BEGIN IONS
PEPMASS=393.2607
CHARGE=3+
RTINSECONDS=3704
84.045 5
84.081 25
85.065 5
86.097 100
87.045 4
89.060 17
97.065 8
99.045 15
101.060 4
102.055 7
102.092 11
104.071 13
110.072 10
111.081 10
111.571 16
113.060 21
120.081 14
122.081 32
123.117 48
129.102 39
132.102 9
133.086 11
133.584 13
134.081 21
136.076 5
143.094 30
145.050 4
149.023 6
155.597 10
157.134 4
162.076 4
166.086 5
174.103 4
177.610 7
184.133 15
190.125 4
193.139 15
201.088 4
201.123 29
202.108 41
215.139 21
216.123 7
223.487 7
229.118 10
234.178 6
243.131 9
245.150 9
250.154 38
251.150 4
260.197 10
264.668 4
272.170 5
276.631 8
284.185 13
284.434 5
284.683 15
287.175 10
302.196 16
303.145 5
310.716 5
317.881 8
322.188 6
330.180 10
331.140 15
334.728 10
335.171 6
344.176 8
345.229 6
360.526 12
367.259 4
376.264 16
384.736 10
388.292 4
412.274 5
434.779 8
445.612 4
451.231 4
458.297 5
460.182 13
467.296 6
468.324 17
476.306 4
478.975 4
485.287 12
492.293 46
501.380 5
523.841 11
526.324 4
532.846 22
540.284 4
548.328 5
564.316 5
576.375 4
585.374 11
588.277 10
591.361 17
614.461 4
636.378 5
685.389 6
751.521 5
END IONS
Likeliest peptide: LEAIHIIKKL
Match probability: 0.99
PTMs: none | Precursor mass error: +0.7 ppm | Matched intensity: 24% | Bonds covered: 8 of 9 | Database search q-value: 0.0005 | Protein's organism: Homo sapiens | Residues the ladder does not order: A3-I4
Labelled peaks:
| m/z | ion |
|---|---|
| 84.045 | immonium E-H2O |
| 84.081 | immonium K-NH3 |
| 86.097 | immonium L/I |
| 102.055 | immonium E |
| 110.072 | immonium H |
| 132.102 | y1 |
| 215.139 | a2 |
| 260.197 | y2 |
| 322.188 | internal-AIH |
| 376.264 | y6^2+ |
| 388.292 | y3 |
| 451.231 | internal-EAIH |
| 468.324 | y8^2+ |
| 501.380 | y4 |
| 523.841 | b9^2+ |
| 532.846 | y9^2+ |
| 564.316 | b5 |
| 614.461 | y5 |
| 751.521 | y6 |

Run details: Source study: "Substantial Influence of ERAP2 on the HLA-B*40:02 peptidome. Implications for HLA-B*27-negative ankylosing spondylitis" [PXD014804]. Source organism: Homo sapiens. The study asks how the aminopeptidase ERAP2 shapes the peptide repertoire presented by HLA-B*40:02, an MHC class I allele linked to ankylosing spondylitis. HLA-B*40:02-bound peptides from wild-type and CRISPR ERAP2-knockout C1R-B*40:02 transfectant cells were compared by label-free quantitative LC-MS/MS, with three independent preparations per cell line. The sample: strain: HMy2.C1R transfected with HLA-B*40:02; material: B lymphoblastoid cells; extract: HLA class I-bound peptides (W6/32 immunoaffinity, acid elution). Digestion enzyme: none used. Fragmentation was carried out by HCD, with Q Exactive as the instrument.